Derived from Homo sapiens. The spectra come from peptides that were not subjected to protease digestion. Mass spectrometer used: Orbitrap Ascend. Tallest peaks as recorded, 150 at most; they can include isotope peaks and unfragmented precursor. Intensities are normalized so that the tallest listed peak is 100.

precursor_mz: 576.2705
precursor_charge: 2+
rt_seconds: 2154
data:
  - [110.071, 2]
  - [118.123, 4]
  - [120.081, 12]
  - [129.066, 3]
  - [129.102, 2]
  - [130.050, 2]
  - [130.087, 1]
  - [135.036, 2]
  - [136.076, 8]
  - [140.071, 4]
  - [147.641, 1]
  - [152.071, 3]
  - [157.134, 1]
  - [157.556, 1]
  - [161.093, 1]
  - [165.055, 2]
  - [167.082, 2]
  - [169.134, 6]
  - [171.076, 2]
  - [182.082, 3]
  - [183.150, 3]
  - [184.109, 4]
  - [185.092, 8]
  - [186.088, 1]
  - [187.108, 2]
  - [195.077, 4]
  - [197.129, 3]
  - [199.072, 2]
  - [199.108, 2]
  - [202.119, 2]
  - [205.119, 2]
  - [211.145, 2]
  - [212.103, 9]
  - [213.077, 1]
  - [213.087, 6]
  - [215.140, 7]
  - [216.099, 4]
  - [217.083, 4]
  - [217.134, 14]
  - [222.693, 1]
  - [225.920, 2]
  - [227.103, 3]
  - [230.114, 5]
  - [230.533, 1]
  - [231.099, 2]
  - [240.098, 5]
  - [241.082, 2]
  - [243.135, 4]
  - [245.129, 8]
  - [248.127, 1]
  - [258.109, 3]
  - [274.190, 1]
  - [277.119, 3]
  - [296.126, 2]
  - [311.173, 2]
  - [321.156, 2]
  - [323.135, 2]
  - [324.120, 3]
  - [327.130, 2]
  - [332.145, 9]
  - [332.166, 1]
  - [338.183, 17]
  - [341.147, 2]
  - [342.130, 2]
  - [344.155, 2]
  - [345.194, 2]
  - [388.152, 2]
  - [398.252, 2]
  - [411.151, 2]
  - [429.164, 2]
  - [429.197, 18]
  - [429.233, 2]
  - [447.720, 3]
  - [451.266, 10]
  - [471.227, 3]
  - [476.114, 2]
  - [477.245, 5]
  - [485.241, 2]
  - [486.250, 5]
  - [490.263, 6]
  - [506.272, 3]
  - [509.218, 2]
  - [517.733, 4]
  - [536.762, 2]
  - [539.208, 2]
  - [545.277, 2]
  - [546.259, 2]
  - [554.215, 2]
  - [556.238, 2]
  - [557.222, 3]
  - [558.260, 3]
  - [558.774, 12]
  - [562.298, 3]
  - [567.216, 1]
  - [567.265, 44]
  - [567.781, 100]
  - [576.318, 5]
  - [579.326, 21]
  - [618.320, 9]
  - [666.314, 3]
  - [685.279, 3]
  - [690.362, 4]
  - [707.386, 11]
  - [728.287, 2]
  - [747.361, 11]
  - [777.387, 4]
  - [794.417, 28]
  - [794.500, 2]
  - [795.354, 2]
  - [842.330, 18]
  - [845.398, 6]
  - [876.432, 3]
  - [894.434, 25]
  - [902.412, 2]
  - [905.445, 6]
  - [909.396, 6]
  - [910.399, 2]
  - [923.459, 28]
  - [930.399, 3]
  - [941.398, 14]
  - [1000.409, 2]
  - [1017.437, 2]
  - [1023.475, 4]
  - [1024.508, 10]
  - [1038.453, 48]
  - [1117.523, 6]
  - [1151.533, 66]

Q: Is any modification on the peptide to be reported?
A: No, nothing to report.

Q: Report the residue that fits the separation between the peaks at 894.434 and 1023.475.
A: The spacing comes out at 129.041. That corresponds to glutamate (E), residue mass 129.043.

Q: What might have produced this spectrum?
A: QEFEQRESV (99%)

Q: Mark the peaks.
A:
ion	m/z
y2	205.119
y4	490.263
y5	618.320
y6	747.361
y7	894.434
y7^2+	447.720
y8	1023.475
b2	258.109
b8^2+	517.733
y2-H2O	187.108
b2-H2O	240.098
b2-NH3	241.082
b3-NH3	388.152
b7-NH3	930.399
b8-NH3	1017.437
b8-NH3^2+	509.218
a2	230.114
parent-H2O^2+	567.265
parent	1151.533
Imm-F	120.081
Probable second peptide in the scan: QTESQQIRY, 2+, precursor 576.79. Ions: y1 182.082, y2 338.183, y3 451.266, y4 579.326, y5 707.386, y6 794.417, y7 923.459, y8 1024.508